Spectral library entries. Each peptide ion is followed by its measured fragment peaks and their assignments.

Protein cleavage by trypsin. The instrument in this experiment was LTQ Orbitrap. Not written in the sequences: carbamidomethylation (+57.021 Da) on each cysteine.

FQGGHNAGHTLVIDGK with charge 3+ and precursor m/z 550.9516
110.072=20 (imm H)
120.081=100 (imm F)
129.102=24 (y1-18)
130.086=8 (y1-17)
147.113=12 (y1)
165.103=61
170.092=9
181.061=26
182.068=8
186.125=11 (y2-18)
198.089=8
204.135=89 (y2)
242.082=11
252.111=14 (int HN)
259.107=17 (b2-17)
262.086=20
276.135=25 (b2)
292.130=7
319.167=38 (y3)
366.158=11
366.664=7
395.208=11
409.207=7
413.178=9
414.224=8
422.188=14
423.208=9
432.249=25 (y4)
437.194=9
439.710=11
466.235=16
477.706=7
478.211=8
482.222=8
486.714=8
490.245=12
494.215=9
495.223=13 (b10-18^2)
496.252=12
504.236=14 (b10^2)
520.258=7
531.319=23 (y5)
539.273=9
567.288=32
631.315=15
642.316=7
644.393=19 (y6)
664.310=7
679.359=13 (y14-18^2)
682.316=47
688.357=28 (y14^2)
732.328=7
743.888=12 (y15-17^2)
745.447=22 (y7)
781.382=15
782.395=8
838.410=62
939.508=14 (y9)
944.461=16
945.476=8
1010.559=13 (y10)
1057.551=9
1124.605=13 (y11)
1172.581=9
Conf.: 99%